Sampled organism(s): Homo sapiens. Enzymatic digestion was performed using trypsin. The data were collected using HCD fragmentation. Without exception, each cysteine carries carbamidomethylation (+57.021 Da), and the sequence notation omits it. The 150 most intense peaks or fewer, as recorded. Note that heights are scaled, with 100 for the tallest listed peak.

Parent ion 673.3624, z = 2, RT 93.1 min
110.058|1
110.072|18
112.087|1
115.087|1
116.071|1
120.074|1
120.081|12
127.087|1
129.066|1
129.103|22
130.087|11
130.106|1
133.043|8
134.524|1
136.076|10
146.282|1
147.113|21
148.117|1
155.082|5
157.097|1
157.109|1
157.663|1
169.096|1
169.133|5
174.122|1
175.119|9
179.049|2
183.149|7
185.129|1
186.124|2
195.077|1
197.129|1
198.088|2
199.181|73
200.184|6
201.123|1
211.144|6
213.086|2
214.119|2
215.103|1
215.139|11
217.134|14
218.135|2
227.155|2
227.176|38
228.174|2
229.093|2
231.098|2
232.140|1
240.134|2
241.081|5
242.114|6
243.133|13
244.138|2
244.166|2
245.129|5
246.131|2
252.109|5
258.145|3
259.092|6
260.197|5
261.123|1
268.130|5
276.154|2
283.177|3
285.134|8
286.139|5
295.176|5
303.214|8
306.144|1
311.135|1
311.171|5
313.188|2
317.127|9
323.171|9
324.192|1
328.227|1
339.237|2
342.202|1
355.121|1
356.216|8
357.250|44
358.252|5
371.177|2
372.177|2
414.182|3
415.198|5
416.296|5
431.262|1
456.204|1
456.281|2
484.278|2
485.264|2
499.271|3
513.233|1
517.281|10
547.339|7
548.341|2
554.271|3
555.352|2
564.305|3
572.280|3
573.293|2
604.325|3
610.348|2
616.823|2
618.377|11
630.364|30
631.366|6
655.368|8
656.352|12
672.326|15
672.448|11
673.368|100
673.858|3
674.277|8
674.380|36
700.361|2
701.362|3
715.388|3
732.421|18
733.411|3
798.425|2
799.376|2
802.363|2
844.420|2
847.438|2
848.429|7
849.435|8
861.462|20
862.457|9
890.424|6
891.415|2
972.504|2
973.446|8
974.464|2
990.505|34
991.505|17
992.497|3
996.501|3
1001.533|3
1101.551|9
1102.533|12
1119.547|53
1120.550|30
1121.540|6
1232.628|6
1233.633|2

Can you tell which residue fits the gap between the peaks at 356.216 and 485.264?
A residue mass of 129.043, that of glutamate (E), matches the observed gap of 129.048.

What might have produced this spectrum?
#1 LLEEENAMLRK [confident]

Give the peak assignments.
y1	147.113
y2	303.214
y3	416.296
y4	547.339
y5	618.377
y6	732.421
y7	861.462
y8	990.505
y9	1119.547
y10	1232.628
y10 2+	616.823
b2	227.176
b3	356.216
b4	485.264
b7	799.376
y1-H2O	129.103
y1-NH3	130.087
y6-NH3	715.388
a2	199.181
a3	328.227
internal LE-CO	215.139
internal EE-CO	231.098
internal EE-H2O	241.081
internal LE	243.133
internal EE	259.092
internal NAM	317.127
internal LEE	372.177
R-NH3 immonium	112.087
y1-H2O isotope	130.106
y1 isotope	148.117
a2 isotope	200.184
internal LE isotope	244.138
y4 isotope	548.341
y8 isotope	991.505
y9 isotope	1120.550
y10 isotope	1233.633

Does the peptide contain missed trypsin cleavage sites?
1 found, after R10.